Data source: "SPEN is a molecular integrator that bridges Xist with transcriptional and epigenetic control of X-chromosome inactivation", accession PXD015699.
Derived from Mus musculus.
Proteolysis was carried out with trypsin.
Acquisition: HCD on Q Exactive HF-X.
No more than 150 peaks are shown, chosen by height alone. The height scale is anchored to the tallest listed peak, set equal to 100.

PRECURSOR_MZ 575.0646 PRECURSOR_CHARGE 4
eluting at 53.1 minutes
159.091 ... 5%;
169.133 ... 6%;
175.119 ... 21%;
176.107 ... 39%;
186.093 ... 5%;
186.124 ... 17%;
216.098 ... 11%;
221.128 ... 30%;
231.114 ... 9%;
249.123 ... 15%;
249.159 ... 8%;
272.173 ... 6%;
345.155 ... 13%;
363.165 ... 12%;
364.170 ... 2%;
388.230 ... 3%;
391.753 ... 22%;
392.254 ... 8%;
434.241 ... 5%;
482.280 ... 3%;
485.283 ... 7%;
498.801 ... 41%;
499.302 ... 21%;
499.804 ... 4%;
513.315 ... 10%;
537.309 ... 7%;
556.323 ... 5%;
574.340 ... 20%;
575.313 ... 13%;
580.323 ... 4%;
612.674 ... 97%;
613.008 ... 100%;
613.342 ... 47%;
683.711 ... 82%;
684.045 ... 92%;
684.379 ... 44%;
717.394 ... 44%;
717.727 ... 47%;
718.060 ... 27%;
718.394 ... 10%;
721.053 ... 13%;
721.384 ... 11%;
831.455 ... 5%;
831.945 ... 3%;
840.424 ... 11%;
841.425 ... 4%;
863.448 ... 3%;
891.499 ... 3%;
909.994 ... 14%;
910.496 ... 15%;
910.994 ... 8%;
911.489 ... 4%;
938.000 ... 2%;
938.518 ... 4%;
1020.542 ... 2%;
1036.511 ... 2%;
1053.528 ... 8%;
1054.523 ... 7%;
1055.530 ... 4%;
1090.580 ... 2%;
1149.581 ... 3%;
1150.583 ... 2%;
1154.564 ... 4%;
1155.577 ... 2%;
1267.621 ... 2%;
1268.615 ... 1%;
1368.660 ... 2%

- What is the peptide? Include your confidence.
  FTNVPERTQIDVDRIPLQR
Reliability: 99%

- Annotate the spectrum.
  613.008 (y15+++ iso1) | 612.674 (y15+++) | 684.045 (y17+++ iso1) | 683.711 (y17+++) | 717.727 (y18+++ iso1) | 613.342 (y15+++ iso2) | 717.394 (y18+++) | 684.379 (y17+++ iso2) | 498.801 (y8++) | 221.128 (a2) | 718.060 (y18+++ iso2) | 391.753 (y6++) | 175.119 (y1) | 499.302 (RTQI internal) | 249.123 (b2) | 910.496 (y15-NH3++ iso1) | 909.994 (y15-NH3++) | 345.155 (b3-H2O) | 363.165 (b3) | 216.098 (TN internal) | 513.315 (y4) | 718.394 (y18+++ iso3) | 231.114 (b2-H2O) | 392.254 (y6++ iso1) | 910.994 (y15-NH3++ iso2) | 537.309 (y13+++) | 580.323 (y14+++) | 911.489 (y15-NH3++ iso3) | 364.170 (b3 iso1)

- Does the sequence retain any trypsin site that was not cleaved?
  Yes, 2: after R7 and R14.

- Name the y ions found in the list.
  y1, y4, y6, y8, y13, y14, y15, y17 and y18.